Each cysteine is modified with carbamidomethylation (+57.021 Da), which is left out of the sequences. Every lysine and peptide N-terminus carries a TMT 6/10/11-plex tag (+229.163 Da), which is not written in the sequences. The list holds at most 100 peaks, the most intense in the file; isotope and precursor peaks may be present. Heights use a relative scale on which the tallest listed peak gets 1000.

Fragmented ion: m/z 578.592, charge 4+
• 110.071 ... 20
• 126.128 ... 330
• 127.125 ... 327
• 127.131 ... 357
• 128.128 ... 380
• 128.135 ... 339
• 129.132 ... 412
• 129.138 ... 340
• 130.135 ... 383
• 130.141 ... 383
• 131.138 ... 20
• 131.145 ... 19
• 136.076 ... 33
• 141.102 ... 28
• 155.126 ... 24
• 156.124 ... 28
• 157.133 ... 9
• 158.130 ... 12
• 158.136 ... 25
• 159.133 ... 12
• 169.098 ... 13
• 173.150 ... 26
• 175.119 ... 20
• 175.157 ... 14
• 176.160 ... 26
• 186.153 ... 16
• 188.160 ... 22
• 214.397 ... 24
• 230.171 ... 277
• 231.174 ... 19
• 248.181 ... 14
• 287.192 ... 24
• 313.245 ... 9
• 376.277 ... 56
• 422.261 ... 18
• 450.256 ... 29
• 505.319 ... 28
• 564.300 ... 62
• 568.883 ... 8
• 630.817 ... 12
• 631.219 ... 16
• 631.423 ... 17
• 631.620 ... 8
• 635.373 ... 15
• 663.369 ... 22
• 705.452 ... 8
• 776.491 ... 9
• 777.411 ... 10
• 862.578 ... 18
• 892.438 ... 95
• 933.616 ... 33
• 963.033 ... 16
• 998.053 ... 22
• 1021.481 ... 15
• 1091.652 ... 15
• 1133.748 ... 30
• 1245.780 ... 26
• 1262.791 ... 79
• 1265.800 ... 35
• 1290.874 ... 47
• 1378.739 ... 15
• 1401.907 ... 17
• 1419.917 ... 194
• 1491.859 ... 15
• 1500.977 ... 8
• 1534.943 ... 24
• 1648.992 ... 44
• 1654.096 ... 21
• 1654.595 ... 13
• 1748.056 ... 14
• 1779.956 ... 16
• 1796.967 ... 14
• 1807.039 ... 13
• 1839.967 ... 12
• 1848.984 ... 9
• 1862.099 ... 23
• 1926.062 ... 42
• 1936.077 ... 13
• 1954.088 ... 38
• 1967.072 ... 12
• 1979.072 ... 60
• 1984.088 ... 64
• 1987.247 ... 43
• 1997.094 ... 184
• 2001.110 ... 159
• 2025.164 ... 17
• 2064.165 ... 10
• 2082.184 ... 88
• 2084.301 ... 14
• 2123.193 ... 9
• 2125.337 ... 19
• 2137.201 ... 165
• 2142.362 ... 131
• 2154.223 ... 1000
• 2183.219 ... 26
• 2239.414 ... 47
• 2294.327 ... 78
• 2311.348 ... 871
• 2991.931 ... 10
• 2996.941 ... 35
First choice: GYNVNDEKAKEK
How sure: secure
Modifications: only the fixed ones
Calculated monoisotopic mass: 2310.3355 Da
Share of listed intensity explained: 64%
Bond coverage: 11 of 11
Protein: Brain acid soluble protein 1 (BASP1, P80723)
Location: 11-22
Annotated peaks: reporter ion (126.128); reporter ion (127.125); reporter ion (127.131); reporter ion (128.128); reporter ion (128.135); reporter ion (129.132); reporter ion (129.138); reporter ion (130.135); reporter ion (130.141); reporter ion (131.138); reporter ion (131.145); imm Y (136.076); intact tag (230.171); intact tag isotope (231.174); b1 (287.192); y1 (376.277); a2 (422.261); b2 (450.256); y2 (505.319); b3 (564.300); a4 (635.373); b4 (663.369); b5 (777.411); y3 (862.578); b6 (892.438); y4 (933.616); b7 (1021.481); y5 (1290.874); b8 (1378.739); y6-H2O (1401.907); y6 (1419.917); y7 (1534.943); y8 (1648.992); y9 (1748.056); b10 (1807.039); y10 (1862.099); b11 (1936.077); y11 (2025.164); precursor (2311.348)

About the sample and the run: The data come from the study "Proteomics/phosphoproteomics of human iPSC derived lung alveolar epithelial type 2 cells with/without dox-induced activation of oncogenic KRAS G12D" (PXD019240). The sample comes from Homo sapiens. Sample details: strain: iPSC line with NKX2-1 GFP and SFTPC tdTomato reporters; material: iPSC-derived alveolar epithelial type 2 cells; genotype: doxycycline-inducible KRAS G12D in AAVS1; extract: whole proteome; tmt mix: doxycycline vs vehicle. enzyme=trypsin. These spectra were measured on Q Exactive HF-X. Peaks come from MaxQuant's processed lists, in which most multiply charged fragments are given as 1+.